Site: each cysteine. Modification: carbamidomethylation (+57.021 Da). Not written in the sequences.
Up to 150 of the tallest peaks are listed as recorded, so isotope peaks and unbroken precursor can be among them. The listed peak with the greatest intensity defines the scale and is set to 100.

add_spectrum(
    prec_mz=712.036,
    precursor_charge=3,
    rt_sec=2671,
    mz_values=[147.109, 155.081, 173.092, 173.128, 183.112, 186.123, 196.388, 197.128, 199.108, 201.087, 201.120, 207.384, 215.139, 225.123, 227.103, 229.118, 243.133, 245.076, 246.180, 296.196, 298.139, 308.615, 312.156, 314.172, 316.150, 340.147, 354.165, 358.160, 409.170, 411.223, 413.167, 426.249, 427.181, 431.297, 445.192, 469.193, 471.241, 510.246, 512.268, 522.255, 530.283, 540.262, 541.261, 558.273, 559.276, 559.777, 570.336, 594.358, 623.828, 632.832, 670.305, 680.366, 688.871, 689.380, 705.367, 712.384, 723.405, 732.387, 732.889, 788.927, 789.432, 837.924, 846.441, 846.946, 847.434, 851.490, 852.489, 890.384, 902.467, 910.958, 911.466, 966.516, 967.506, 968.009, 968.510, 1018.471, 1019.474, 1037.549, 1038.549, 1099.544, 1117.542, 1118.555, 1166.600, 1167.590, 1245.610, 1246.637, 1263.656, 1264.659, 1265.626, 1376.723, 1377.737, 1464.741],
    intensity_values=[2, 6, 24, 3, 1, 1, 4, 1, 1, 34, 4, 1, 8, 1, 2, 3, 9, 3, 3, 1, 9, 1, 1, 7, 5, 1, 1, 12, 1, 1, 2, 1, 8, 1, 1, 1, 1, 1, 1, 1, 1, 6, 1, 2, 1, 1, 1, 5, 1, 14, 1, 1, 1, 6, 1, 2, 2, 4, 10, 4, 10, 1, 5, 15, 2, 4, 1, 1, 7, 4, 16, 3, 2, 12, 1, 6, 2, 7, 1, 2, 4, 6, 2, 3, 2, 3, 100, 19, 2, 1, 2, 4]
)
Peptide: AELEDLSLPEADKEYGKVK (confidence 99%)
Matched intensity: 65% | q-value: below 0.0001 | Taxon: Sordaria macrospora | Observed mass: 2133.086 Da
Labelled peaks: 173.092 a2, 186.123 internal GK, 199.108 internal PE-CO, 201.087 b2, 215.139 internal EL-CO, 225.123 internal EL-H2O, 227.103 internal PE, 229.118 internal DL, 243.133 internal EL, 245.076 internal ED, 246.180 y2, 298.139 internal PEA, 314.172 b3, 316.150 internal DLS, 340.147 internal LED-H2O, 358.160 internal LED, 411.223 internal LPEA, 413.167 internal PEAD, 426.249 y7²⁺, 431.297 y4, 445.192 internal EDLS, 471.241 internal LEDL, 541.261 internal PEADK, 594.358 y5, 623.828 y11-NH3²⁺, 670.305 internal PEADKE, 680.366 y12-NH3²⁺, 688.871 y12²⁺, 723.405 y6, 732.387 y13²⁺, 788.927 y14²⁺, 837.924 y15-NH3²⁺, 846.441 y15²⁺, 851.490 y7, 852.489 y7 iso1, 902.467 y16-NH3²⁺, 910.958 y16²⁺, 966.516 y8, 967.506 y17²⁺, 1037.549 y9, 1038.549 y9 iso1, 1166.600 y10, 1246.637 y11-NH3, 1263.656 y11, 1264.659 y11 iso1, 1376.723 y12, 1377.737 y12 iso1

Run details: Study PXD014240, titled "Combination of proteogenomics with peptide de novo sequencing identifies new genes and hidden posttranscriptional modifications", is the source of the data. Species of origin: Sordaria macrospora. Experimental condition: strain: R19027 (wild type); genotype: wild type; genome: PRJNA391581; material: mycelium; time: 7 days; medium: BMM liquid medium; method: trypsin digestion, pH 8. Protein cleavage by trypsin.